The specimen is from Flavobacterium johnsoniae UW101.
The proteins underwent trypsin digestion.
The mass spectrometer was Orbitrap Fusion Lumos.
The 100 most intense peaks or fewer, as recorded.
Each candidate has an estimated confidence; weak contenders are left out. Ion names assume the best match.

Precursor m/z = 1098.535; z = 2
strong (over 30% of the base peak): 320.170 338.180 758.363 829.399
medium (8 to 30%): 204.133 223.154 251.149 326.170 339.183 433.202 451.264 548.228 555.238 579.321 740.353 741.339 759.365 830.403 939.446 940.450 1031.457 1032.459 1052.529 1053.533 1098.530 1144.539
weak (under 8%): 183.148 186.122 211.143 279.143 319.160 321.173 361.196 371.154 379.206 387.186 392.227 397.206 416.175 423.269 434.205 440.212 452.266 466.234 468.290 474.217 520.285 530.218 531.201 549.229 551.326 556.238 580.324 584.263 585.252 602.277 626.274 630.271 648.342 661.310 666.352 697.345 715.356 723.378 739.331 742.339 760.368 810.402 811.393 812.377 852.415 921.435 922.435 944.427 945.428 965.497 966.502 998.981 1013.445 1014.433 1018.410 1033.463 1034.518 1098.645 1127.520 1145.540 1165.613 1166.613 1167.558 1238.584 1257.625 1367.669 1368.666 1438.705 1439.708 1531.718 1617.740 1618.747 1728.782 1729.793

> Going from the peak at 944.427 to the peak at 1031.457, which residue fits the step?
That is a gap of 87.030, so it matches serine (S) (residue mass 87.032).

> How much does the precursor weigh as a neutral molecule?
In daltons, 2195.055, from (m/z − 1.00728) × 2.

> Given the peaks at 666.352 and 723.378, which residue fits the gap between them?
The peaks are 57.026 apart, matching glycine (G) with residue mass 57.021.

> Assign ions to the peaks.
338.180 [b(3)]; 758.363 [y(7)]; 829.399 [y(8)]; 320.170 [b(3)-H2O]; 451.264 [b(4)]; 1031.457 [y(10)]; 759.365 [y(7) M+1]; 548.228 [y(5)]; 433.202 [y(4)]; 555.238 [int(PLDNN(deam))]; 939.446 [b(9)]; 204.133 [y(2)]; 339.183 [b(3) M+1]; 251.149 [int(IH)]; 579.321 [b(5)]; 741.339 [y(7)-NH3]; 1052.529 [b(10)]; 223.154 [int(IH-CO)]; 830.403 [y(8) M+1]; 740.353 [y(7)-H2O]; 1053.533 [b(10) M+1]; 1144.539 [y(11)]; 1098.530 [precursor++]; 1032.459 [y(10) M+1]; 326.170 [int(PLD)]; 940.450 [b(9) M+1]; 1367.669 [b(13)]; 1165.613 [b(11)]; 944.427 [y(9)]; 921.435 [b(9)-H2O]; 811.393 [y(8)-H2O]; 666.352 [b(6)]; 423.269 [a(4)]; 549.229 [y(5) M+1]; 1145.540 [y(11) M+1]; 319.160 [y(3)]; 922.435 [b(9)-H2O M+1]; 1368.666 [b(13) M+1]; 379.206 [int(HIQ)]; 440.212 [int(PLDN)]; 321.173 [b(3)-H2O M+1]; 1728.782 [y(17)-NH3]; 1617.740 [y(16)]; 661.310 [y(6)]; 1729.793 [y(17)-NH3 M+1]; 1438.705 [b(14)]; 1257.625 [y(12)]; 531.201 [y(5)-NH3]; 945.428 [y(9) M+1]; 1034.518 [b(10)-H2O]; 742.339 [y(7)-NH3 M+1]; 760.368 [y(7) M+2]; 1439.708 [b(14) M+1]; 416.175 [y(4)-NH3]; 551.326 [a(5)]; 186.122 [y(2)-H2O]; 812.377 [y(8)-NH3]; 580.324 [b(5) M+1]; 1013.445 [y(10)-H2O]; 556.238 [int(PLDNN(deam)) M+1]; 1618.747 [y(16) M+1]; 452.266 [b(4) M+1]; 371.154 [int(SDAP)]; 397.206 [int(DAPL)]; 530.218 [y(5)-H2O]; 387.186 [int(GSEI)]; 211.143 [int(PL)]; 648.342 [b(6)-H2O]; 1166.613 [b(11) M+1]; 1014.433 [y(10)-NH3]; 183.148 [int(PL-CO)]; 810.402 [b(8)]; 723.378 [b(7)]; 1127.520 [y(11)-NH3]; 1033.463 [y(10) M+2]; 434.205 [y(4) M+1]

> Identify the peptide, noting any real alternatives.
{"SIHIQSGSEIISDAPLDNN(deam)GK": "very high, 99%"}

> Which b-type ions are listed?
b3, b4, b5, b6, b7, b8, b9, b10, b11, b13 and b14.

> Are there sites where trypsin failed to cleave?
No missed cleavages.

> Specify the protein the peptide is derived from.
OsmC family protein (Fjoh_2380, A5FHB7), residues 15 to 35.

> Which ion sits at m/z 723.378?
Ion b(7) is the peak at m/z 723.378: the first 7 residues (SIHIQSG), charge 1+.